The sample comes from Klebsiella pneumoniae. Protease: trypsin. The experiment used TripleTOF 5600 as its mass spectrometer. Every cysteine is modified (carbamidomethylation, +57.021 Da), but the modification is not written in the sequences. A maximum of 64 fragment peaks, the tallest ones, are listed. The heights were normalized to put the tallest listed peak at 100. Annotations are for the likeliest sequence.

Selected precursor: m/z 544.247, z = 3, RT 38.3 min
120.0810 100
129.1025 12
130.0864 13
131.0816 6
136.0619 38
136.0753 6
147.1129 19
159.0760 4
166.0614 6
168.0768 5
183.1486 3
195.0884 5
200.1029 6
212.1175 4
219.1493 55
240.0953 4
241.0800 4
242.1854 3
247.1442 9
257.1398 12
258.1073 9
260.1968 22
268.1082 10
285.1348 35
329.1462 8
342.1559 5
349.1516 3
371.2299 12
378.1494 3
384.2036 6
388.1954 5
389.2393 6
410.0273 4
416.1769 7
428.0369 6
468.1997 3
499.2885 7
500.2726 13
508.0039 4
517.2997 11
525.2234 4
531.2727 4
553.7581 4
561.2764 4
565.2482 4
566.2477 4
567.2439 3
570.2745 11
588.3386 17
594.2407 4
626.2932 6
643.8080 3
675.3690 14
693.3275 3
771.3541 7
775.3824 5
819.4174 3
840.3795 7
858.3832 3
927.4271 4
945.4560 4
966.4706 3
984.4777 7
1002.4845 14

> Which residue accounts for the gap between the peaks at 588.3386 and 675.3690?
The difference is 87.0304, which corresponds to serine (S), residue mass 87.0320.

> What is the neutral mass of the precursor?
Computed: 1629.719 Da. Method: (m/z − 1.00728) × 3.

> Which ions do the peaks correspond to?
immonium F: 120.08
y1-H2O: 129.10
y1-NH3: 130.09
int. SA-CO: 131.08
y1: 147.11
int. SA: 159.08
int. HG: 195.09
int. AQ: 200.10
a2: 219.15
y2-H2O: 242.19
b2: 247.14
int. FH-CO: 257.14
int. QE: 258.11
y2: 260.20
int. FH: 285.13
int. AQE: 329.15
int. FHG: 342.16
y3-H2O: 371.23
int. VFH: 384.20
y3: 389.24
int. SAQE: 416.18
y4-H2O: 499.29
y4-NH3: 500.27
y4: 517.30
b4: 531.27
y5: 588.34
y13-H3PO4++: 643.81
y6: 675.37
b8-H3PO4: 771.35
y8: 819.42
b9-H3PO4: 858.38
y10-H3PO4: 945.46
y11-H3PO4: 1002.48

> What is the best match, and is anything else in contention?
FVFHGGS(ph)GSSAQEIK
Confidence in the match: 95%